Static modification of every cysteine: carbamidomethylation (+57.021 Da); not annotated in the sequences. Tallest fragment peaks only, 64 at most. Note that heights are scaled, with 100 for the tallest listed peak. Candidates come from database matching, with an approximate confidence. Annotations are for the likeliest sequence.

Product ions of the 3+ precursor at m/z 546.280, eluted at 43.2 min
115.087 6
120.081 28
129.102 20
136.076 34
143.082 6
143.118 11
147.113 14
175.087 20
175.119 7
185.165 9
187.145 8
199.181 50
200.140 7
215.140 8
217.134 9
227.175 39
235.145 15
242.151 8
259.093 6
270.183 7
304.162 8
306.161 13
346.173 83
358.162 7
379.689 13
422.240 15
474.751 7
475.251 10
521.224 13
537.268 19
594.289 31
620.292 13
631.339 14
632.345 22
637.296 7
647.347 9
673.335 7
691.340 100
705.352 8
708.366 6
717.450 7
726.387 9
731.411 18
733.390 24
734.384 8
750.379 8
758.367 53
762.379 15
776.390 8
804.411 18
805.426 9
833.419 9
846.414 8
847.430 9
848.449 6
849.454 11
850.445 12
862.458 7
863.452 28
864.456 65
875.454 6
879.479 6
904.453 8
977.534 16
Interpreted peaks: internal-AA-CO 115.087, F immonium 120.081, y1-H2O 129.102, Y immonium 136.076, internal-AA 143.082, y1 147.113, y2-H2O 200.140, a2 235.145, internal-EE 259.093, y7 2+ 346.173, internal-EEV 358.162, y4 422.240, b4 521.224, y5 537.268, y6 594.289, b5 620.292, y7 691.340, y8 762.379, b7 804.411, y9 833.419, b8 875.454, y10 904.453
Top candidate: VYEEVLAAAPGN(+0.98)GFAK [high, 99%]
Modified residues: deamidation on N12 | Elemental formula: C75H113N17O24 | Theoretical neutral mass: 1635.8144 Da | Cleavages seen: 10 of 15 | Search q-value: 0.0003 | Protein: Aspartyl/asparaginyl beta-hydroxylase-like (LOC118290937, A0A8D3D792) | Location: 751-766 | Protein's organism: Scophthalmus maximus

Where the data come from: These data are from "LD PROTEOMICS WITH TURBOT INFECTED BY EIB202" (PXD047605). The specimen is from Scophthalmus maximus. Turbot were injected intraperitoneally with PBS, live Edwardsiella piscicida EIB202, or inactivated EIB202 to test how immune stimulation changes the liver lipid droplet proteome. Liver lipid droplets were isolated 48 hours after injection and analysed by label-free quantitative proteomics. The sample: material: liver lipid droplets; time: 48 hours post-injection; treatment: PBS injection (control). Proteolysis: trypsin. Spectra were recorded on Q Exactive HF using HCD fragmentation.